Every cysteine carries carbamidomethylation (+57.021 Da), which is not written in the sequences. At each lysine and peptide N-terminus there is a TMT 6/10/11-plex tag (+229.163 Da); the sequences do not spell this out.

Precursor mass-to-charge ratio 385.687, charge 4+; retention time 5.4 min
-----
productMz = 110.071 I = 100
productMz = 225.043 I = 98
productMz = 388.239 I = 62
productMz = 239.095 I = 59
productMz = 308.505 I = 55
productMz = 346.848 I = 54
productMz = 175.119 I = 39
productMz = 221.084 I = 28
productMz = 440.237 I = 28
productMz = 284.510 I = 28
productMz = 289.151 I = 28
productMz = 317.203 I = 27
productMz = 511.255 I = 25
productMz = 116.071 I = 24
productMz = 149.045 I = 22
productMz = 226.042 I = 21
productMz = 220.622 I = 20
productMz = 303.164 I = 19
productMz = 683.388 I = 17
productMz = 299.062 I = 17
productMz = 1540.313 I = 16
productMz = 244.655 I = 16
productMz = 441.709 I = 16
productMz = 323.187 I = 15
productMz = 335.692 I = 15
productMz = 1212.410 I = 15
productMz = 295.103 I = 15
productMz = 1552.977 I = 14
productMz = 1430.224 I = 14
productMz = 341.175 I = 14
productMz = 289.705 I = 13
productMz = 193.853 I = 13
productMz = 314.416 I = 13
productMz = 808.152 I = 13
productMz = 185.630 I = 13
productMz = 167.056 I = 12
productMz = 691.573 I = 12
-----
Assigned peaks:
  175.12 y1
  440.24 y3
  220.62 y3++
  289.15 y4++
  317.20 b1
  388.24 b2
  110.07 imm(H)
Proposed peptide: SAM(+15.99)QANDHHQR
Assignment confidence: very high, 98%
PTMs: oxidation on M3
Molecular formula: C58[13C]4H99N22[15N]O21S
Monoisotopic mass: 1538.7211 Da
Share of listed intensity explained: 30%
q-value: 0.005
Source protein: Cationic amino acid transporter 2 (Slc7a2, P18581)

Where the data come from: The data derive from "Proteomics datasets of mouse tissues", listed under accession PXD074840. Sampled organism(s): Mus musculus. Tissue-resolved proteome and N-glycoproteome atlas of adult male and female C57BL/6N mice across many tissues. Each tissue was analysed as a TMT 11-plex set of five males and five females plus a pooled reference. Experimental condition: strain: C57BL/6N; sex: male and female mixed in TMT set. Cleaved with trypsin. Mass spectrometer Orbitrap Exploris 240, fragmentation HCD.